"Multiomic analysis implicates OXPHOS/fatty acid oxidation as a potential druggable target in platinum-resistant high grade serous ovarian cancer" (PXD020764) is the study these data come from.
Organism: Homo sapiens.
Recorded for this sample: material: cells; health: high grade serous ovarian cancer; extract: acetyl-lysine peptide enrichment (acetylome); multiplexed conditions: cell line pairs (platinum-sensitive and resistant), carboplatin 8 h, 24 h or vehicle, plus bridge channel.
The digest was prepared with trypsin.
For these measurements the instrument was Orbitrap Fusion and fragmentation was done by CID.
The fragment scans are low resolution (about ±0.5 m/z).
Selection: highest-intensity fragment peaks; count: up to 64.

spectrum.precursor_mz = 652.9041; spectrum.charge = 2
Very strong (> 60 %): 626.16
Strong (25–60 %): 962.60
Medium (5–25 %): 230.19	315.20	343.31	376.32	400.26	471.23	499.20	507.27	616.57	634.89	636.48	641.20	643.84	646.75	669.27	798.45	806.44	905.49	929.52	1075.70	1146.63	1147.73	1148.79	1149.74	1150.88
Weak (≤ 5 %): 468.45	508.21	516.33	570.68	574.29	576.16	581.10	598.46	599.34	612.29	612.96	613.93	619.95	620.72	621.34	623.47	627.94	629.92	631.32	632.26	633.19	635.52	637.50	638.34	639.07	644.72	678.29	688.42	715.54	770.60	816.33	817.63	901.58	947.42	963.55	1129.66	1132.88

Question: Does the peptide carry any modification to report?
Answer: Yes, the peptide is modified: a TMT 6/10/11-plex tag on the N-terminus, acetylation on K4 and a TMT 6/10/11-plex tag on K7.

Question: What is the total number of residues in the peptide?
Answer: It contains 7 residues.

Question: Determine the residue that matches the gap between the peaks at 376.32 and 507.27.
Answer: A gap of 130.95 fits methionine (M), residue mass 131.04.

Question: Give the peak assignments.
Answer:
376.32	y1
507.27	y2
636.48	y3
806.44	y4
905.49	y5
962.60	y6
343.31	b1
400.26	b2
499.20	b3
798.45	b5
929.52	b6
315.20	a1
471.23	a3
643.84	parent-H2O++
508.21	y2 13C
637.50	y3 13C
963.55	y6 13C

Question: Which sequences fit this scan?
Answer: [TMT6plex]-LGVK[Acetyl]EMK[TMT6plex]
Confidence: 0.99

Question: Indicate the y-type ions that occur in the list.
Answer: y1, y2, y3, y4, y5 and y6.

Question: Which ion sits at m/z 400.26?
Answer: The peak at m/z 400.26 belongs to b2, i.e. the first 2 residues (LG), charge 1+.

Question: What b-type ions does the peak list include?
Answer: b1, b2, b3, b5 and b6.

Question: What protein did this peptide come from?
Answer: Charged multivesicular body protein 5 (CHMP5, Q9NZZ3), residues 111 to 117.